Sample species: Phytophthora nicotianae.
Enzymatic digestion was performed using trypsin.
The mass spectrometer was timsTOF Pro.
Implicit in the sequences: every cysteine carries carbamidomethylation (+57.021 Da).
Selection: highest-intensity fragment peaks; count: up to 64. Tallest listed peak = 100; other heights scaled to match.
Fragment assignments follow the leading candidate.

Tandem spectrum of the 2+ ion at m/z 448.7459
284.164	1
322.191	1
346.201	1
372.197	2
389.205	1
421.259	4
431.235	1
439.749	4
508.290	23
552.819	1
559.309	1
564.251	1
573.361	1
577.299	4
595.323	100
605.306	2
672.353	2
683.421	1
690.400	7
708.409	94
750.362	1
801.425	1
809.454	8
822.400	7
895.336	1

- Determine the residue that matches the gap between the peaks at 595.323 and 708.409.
  The observed gap, 113.086, agrees with the residue mass of leucine or isoleucine (L/I), 113.084.

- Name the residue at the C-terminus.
  Arginine (R).

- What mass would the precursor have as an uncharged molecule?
  The expression (m/z − 1.00728) × 2 evaluates to 895.477 Da.

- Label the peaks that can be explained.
  322.19,y2 +FR
421.26,y3 +V
508.29,y4 +S
595.32,y5 +S
708.41,y6 +L
809.45,y7 +T
389.21,b4
690.40,y6-H2O
284.16,b3-H2O

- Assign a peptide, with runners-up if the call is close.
  1) STLSSVFR (prob. 99%)

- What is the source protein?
  Lysosomal Pro-X carboxypeptidase (AM588_10010611, A0A0W8DI44), residues 335 to 342 (shared; other genes: 4).

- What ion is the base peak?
  You are looking at y5 at m/z 595.323, which corresponds to the last 5 residues (SSVFR), charge 1+.

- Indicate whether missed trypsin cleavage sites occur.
  The peptide contains none.